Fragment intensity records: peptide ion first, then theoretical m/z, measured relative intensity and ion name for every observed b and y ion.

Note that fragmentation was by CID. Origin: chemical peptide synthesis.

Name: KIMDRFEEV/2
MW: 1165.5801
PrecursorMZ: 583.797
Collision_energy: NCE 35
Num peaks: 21
242.186 5 b2
247.129 2 y2
340.174 1 y5++
373.227 8 b3
376.171 1 y3
396.215 2 b6++
397.688 1 y6++
460.737 19 b7++
463.208 1 y7++
488.254 22 b4
519.750 4 y8++
523.240 4 y4
525.258 92 b8++
644.355 5 b5
679.341 31 y5
791.423 5 b6
794.368 17 y6
920.466 19 b7
925.408 100 y7
1038.492 62 y8
1049.508 6 b8

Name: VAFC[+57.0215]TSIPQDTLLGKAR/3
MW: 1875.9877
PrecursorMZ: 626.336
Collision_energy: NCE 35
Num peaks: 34
175.119 1 y1
216.140 1 y4++
246.156 1 y2
318.181 7 b3
329.224 1 y6++
374.251 1 y3
431.272 3 y4
437.261 1 y8++
478.212 6 b4
501.291 1 y9++
544.357 3 y5
549.817 34 y10++
579.260 3 b5
606.359 19 y11++
649.875 24 y12++
657.441 1 y6
666.292 1 b6
700.399 100 y13++
758.488 2 y7
779.376 3 b7
780.414 94 y14++
816.427 1 b15++
851.945 1 b16++
853.948 98 y15++
873.515 2 y8
889.467 20 y16++
1001.574 1 y9
1004.487 1 b9
1098.627 4 y10
1119.514 1 b10
1211.711 1 y11
1220.562 1 b11
1298.743 1 y12
1333.646 1 b12

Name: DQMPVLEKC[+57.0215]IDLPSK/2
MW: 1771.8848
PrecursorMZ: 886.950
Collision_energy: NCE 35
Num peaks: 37
331.198 32 y3
375.133 4 b3
416.715 1 y7++
444.282 67 y4
471.242 1 b8++
472.186 1 b4
480.763 1 y8++
545.284 1 y9++
551.257 1 b9++
559.309 8 y5
571.254 3 b5
601.826 3 y10++
607.799 1 b10++
651.360 2 y11++
665.312 1 b11++
672.393 4 y6
684.339 5 b6
699.887 100 y12++
721.855 1 b12++
765.407 22 y13++
770.381 1 b13++
813.381 11 b7
829.436 58 y14++
832.423 18 y7
941.476 1 b8
960.518 23 y8
1089.561 22 y9
1101.507 3 b9
1202.645 19 y10
1214.591 11 b10
1301.713 5 y11
1329.618 74 b11
1398.766 47 y12
1442.702 28 b12
1529.807 4 y13
1539.755 1 b13
1626.787 1 b14

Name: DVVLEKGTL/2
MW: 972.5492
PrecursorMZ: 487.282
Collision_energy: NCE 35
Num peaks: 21
215.103 47 b2
233.150 1 y2
274.158 1 y5++
290.171 2 y3
314.171 38 b3
330.700 1 y6++
342.700 1 b6++
371.211 2 b7++
380.234 28 y7++
418.266 7 y4
421.735 4 b8++
427.255 18 b4
429.768 2 y8++
547.309 37 y5
556.298 7 b5
660.393 77 y6
684.393 3 b6
741.414 6 b7
759.461 100 y7
842.462 18 b8
858.529 1 y8

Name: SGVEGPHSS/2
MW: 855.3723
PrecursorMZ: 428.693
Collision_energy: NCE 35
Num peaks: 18
145.061 3 b2
193.082 1 y2
214.100 1 y4++
244.129 36 b3
307.132 4 y6++
330.141 4 y3
356.667 45 y7++
373.172 42 b4
376.172 11 b8++
385.177 12 y8++
430.193 1 b5
484.215 76 y5
527.246 1 b6
613.258 100 y6
664.305 6 b7
712.326 14 y7
751.337 2 b8
769.348 3 y8

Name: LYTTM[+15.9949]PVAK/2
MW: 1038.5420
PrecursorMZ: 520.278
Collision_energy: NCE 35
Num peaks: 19
147.113 1 y1
218.150 1 y2
277.155 28 b2
281.157 1 y5++
317.218 1 y3
331.681 1 y6++
378.202 7 b3
382.205 3 y7++
414.271 10 y4
463.736 4 y8++
479.250 3 b4
561.307 5 y5
626.285 5 b5
662.354 12 y6
723.338 1 b6
763.402 100 y7
822.407 2 b7
893.444 3 b8
926.465 3 y8

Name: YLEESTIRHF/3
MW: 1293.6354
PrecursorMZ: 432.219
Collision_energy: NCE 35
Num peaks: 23
166.086 2 y1
230.127 1 y3++
277.155 11 b2
286.669 1 y4++
303.145 1 y2
337.193 1 y5++
380.709 3 y6++
406.197 1 b3
445.230 5 y7++
459.246 1 y3
496.756 1 b8++
509.751 100 y8++
535.240 1 b4
565.285 3 b9++
566.293 17 y9++
572.330 1 y4
622.272 1 b5
673.378 1 y5
723.320 1 b6
760.410 1 y6
836.404 1 b7
889.453 1 y7
992.505 1 b8